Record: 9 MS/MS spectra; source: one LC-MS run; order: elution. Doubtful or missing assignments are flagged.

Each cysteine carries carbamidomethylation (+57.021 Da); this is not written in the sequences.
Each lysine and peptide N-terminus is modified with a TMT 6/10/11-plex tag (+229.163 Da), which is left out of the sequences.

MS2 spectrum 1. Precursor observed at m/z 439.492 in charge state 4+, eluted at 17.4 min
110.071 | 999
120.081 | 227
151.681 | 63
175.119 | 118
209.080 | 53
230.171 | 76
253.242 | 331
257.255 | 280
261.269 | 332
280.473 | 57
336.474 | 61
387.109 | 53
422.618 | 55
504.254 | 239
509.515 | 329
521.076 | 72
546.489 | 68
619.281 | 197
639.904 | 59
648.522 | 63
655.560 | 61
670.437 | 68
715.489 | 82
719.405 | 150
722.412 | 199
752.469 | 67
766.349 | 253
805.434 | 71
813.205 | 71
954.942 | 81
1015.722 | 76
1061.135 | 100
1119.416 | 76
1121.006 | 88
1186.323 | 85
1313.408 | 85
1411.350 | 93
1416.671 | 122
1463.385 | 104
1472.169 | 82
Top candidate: KQHHFDSNQR (95%)
Labelled peaks:
110.071 | 999 imm(H)
120.081 | 227 imm(F)
151.681 | 63 ?
175.119 | 118 y1
209.080 | 53 ?
230.171 | 76 whole tag
253.242 | 331 ?
257.255 | 280 ?
261.269 | 332 ?
280.473 | 57 ?
336.474 | 61 ?
387.109 | 53 ?
422.618 | 55 ?
504.254 | 239 y4
509.515 | 329 ?
521.076 | 72 ?
546.489 | 68 ?
619.281 | 197 y5
639.904 | 59 ?
648.522 | 63 ?
655.560 | 61 ?
670.437 | 68 ?
715.489 | 82 b2
719.405 | 150 ?
722.412 | 199 ?
752.469 | 67 ?
766.349 | 253 y6
805.434 | 71 ?
813.205 | 71 ?
954.942 | 81 ?
1015.722 | 76 ?
1061.135 | 100 ?
1119.416 | 76 ?
1121.006 | 88 ?
1186.323 | 85 ?
1313.408 | 85 ?
1411.350 | 93 ?
1416.671 | 122 ?
1463.385 | 104 ?
1472.169 | 82 ?

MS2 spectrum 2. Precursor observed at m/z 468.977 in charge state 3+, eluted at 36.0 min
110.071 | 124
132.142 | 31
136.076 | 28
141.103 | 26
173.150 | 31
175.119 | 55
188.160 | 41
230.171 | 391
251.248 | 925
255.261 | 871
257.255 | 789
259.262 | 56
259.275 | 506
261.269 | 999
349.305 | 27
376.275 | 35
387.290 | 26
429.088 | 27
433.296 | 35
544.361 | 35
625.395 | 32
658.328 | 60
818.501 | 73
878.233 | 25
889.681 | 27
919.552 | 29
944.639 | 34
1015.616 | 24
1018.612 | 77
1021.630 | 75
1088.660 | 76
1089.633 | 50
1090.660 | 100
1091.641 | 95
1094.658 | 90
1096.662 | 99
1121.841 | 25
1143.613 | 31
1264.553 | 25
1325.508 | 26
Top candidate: no reliable match

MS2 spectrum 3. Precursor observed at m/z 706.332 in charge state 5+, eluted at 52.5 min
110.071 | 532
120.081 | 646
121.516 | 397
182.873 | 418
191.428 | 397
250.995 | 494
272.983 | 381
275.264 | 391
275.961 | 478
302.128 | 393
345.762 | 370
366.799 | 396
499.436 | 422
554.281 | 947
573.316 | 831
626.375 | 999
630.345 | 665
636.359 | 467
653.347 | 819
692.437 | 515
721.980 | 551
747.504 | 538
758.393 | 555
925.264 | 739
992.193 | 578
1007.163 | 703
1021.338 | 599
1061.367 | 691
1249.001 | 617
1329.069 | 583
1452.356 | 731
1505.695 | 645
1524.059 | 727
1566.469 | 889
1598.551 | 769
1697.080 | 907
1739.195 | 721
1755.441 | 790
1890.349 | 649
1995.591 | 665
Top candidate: GANTGQSSFSTGSMGSAQHSQVSNEAHVGHANR (60%)
Labelled peaks:
110.071 | 532 imm(H)
120.081 | 646 imm(F)
121.516 | 397 ?
182.873 | 418 ?
191.428 | 397 ?
250.995 | 494 ?
272.983 | 381 ?
275.264 | 391 ?
275.961 | 478 ?
302.128 | 393 ?
345.762 | 370 ?
366.799 | 396 ?
499.436 | 422 ?
554.281 | 947 y5
573.316 | 831 b4
626.375 | 999 ?
630.345 | 665 b5
636.359 | 467 ?
653.347 | 819 y6
692.437 | 515 ?
721.980 | 551 ?
747.504 | 538 ?
758.393 | 555 b6
925.264 | 739 ?
992.193 | 578 ?
1007.163 | 703 ?
1021.338 | 599 ?
1061.367 | 691 ?
1249.001 | 617 ?
1329.069 | 583 ?
1452.356 | 731 ?
1505.695 | 645 y14
1524.059 | 727 ?
1566.469 | 889 ?
1598.551 | 769 ?
1697.080 | 907 ?
1739.195 | 721 ?
1755.441 | 790 ?
1890.349 | 649 ?
1995.591 | 665 ?

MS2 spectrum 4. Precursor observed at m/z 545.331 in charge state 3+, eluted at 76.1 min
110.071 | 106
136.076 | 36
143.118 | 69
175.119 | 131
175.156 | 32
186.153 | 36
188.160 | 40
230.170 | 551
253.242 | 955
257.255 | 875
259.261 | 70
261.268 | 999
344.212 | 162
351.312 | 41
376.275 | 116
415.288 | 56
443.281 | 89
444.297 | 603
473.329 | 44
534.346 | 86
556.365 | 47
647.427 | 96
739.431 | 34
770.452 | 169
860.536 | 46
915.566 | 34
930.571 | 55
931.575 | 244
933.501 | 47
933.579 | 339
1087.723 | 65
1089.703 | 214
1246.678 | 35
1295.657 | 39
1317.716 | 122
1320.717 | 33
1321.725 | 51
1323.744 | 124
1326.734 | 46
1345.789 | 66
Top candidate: NYKPSVQAIR (55%)
Labelled peaks:
110.071 | 106 ?
136.076 | 36 imm(Y)
143.118 | 69 ?
175.119 | 131 y1
175.156 | 32 ?
186.153 | 36 ?
188.160 | 40 ?
230.170 | 551 whole tag
253.242 | 955 ?
257.255 | 875 ?
259.261 | 70 ?
261.268 | 999 ?
344.212 | 162 b1
351.312 | 41 ?
376.275 | 116 ?
415.288 | 56 ?
443.281 | 89 ?
444.297 | 603 ?
473.329 | 44 ?
534.346 | 86 ?
556.365 | 47 ?
647.427 | 96 ?
739.431 | 34 ?
770.452 | 169 y7
860.536 | 46 ?
915.566 | 34 ?
930.571 | 55 ?
931.575 | 244 ?
933.501 | 47 ?
933.579 | 339 ?
1087.723 | 65 ?
1089.703 | 214 ?
1246.678 | 35 ?
1295.657 | 39 ?
1317.716 | 122 ?
1320.717 | 33 ?
1321.725 | 51 ?
1323.744 | 124 ?
1326.734 | 46 ?
1345.789 | 66 ?

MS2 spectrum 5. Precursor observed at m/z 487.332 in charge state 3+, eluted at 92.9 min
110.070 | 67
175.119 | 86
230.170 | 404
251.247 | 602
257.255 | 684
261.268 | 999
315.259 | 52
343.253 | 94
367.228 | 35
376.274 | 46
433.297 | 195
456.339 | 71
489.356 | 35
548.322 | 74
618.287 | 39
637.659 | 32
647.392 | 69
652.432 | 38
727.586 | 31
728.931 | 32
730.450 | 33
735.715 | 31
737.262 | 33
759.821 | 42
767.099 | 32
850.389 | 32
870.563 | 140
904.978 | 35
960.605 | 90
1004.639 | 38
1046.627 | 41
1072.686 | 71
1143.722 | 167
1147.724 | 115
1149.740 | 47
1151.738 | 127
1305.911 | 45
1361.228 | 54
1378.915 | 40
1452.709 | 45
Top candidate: LIKVDGK (90%)
Labelled peaks:
110.070 | 67 ?
175.119 | 86 ?
230.170 | 404 whole tag
251.247 | 602 ?
257.255 | 684 ?
261.268 | 999 ?
315.259 | 52 a1
343.253 | 94 b1
367.228 | 35 ?
376.274 | 46 y1
433.297 | 195 y2
456.339 | 71 b2
489.356 | 35 ?
548.322 | 74 y3
618.287 | 39 ?
637.659 | 32 ?
647.392 | 69 y4
652.432 | 38 ?
727.586 | 31 ?
728.931 | 32 ?
730.450 | 33 ?
735.715 | 31 ?
737.262 | 33 ?
759.821 | 42 ?
767.099 | 32 ?
850.389 | 32 ?
870.563 | 140 ?
904.978 | 35 ?
960.605 | 90 ?
1004.639 | 38 y5
1046.627 | 41 ?
1072.686 | 71 ?
1143.722 | 167 ?
1147.724 | 115 ?
1149.740 | 47 ?
1151.738 | 127 ?
1305.911 | 45 ?
1361.228 | 54 ?
1378.915 | 40 ?
1452.709 | 45 ?

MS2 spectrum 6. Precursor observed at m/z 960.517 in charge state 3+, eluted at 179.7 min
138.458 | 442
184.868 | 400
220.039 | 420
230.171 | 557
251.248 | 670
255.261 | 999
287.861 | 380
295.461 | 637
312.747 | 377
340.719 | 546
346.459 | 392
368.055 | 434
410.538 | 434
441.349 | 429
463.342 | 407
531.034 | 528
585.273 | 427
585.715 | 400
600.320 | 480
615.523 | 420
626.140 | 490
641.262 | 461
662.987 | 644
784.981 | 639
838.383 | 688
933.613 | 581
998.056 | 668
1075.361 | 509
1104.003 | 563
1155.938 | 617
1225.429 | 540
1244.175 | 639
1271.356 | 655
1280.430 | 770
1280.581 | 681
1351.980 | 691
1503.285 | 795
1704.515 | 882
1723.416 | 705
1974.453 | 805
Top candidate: unidentified

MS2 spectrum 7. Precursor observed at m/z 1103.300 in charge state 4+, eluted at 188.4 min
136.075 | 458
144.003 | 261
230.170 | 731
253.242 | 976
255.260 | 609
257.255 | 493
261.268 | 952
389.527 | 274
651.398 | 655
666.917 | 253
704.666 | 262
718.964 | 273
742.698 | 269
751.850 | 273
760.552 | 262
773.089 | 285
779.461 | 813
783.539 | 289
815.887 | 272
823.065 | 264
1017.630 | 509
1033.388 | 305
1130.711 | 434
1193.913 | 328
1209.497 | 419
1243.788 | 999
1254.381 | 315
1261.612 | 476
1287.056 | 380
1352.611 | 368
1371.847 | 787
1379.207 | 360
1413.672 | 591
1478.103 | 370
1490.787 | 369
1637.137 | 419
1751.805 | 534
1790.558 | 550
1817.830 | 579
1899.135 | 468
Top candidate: unidentified

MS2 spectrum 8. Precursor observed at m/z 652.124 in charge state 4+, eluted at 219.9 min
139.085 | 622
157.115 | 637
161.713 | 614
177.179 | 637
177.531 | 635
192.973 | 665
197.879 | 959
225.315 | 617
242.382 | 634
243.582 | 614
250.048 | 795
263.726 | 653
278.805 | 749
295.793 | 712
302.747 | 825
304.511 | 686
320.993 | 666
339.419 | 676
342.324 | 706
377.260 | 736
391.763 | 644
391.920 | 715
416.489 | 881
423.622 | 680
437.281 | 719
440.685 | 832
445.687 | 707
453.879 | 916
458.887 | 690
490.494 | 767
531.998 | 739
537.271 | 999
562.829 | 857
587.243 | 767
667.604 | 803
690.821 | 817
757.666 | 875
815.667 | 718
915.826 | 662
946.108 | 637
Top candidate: unassigned

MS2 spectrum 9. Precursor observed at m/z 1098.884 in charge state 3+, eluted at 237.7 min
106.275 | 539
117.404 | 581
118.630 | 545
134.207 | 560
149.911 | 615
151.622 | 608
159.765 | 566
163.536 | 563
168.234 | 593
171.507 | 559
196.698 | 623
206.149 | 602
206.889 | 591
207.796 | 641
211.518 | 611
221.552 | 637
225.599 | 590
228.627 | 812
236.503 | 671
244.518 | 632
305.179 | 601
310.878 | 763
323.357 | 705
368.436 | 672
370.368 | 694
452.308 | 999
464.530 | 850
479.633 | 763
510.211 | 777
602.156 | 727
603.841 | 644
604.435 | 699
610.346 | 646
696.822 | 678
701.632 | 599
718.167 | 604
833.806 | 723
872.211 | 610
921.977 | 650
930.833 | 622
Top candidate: no confident match

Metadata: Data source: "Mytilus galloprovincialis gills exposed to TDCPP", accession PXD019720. Sample species: Mytilus galloprovincialis. The sample: run type: fraction series; material: gills; mixed conditions: control, solvent control (acetone) and TDCPP 10 µg/L at 7 and 28 days; extract: high pH reversed-phase peptide fraction; fraction: fraction 7. The digesting enzyme was trypsin. MS/MS acquired on LTQ Orbitrap Elite.